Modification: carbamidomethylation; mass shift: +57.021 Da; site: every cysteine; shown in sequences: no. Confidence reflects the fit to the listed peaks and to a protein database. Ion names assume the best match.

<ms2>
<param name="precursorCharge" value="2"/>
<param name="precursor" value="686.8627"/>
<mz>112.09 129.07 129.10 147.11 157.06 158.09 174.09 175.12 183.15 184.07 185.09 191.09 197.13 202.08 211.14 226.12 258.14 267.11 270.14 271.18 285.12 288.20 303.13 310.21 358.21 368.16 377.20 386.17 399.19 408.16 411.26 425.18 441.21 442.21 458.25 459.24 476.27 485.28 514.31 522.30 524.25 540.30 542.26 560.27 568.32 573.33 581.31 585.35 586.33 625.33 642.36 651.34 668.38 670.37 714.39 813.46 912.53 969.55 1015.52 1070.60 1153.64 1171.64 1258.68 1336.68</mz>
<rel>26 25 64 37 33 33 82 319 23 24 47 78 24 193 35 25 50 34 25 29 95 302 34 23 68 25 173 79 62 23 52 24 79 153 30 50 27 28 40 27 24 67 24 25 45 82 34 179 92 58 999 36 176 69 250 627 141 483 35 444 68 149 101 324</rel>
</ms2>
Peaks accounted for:
147.11 y(1) +K
358.21 y(3) +PN
514.31 y(4) +R
585.35 y(5) +A
714.39 y(6) +E
813.46 y(7) +V
912.53 y(8) +V
969.55 y(9) +G
485.28 y(9)^2+
1070.60 y(10) +T
1171.64 y(11) +T
1258.68 y(12) +S
202.08 b(2) +NS
303.13 b(3) +T
560.27 b(6) +TGV
1015.52 b(10)
129.10 y(1)-H2O
568.32 y(5)-NH3
476.27 y(9)-H2O^2+
1153.64 y(11)-H2O
184.07 b(2)-H2O
285.12 b(3)-H2O
386.17 b(4)-H2O
542.26 b(6)-H2O
174.09 a(2)
112.09 immonium R-NH3
Possible peptides:
1. NSTTGVVEARPNK	almost certain, 99%
Mods: none; Formula: C56H97N19O21; Precursor mass error: +0.1 ppm; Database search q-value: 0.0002; Source protein: 2,3,4,5-tetrahydropyridine-2,6-dicarboxylate N-succinyltransferase (dapD, A0ABY3Z979); Precursor neutral mass: 1371.711 Da; Order not shown by the fragments: P11-N12

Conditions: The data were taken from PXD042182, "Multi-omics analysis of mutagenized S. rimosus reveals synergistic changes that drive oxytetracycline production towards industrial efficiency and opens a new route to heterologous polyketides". Sample from Streptomyces rimosus subsp. rimosus. The peptides come from proteins digested with trypsin. The data come from Q Exactive HF. Where isotope peaks gave a fragment's charge, it was converted to its singly charged m/z.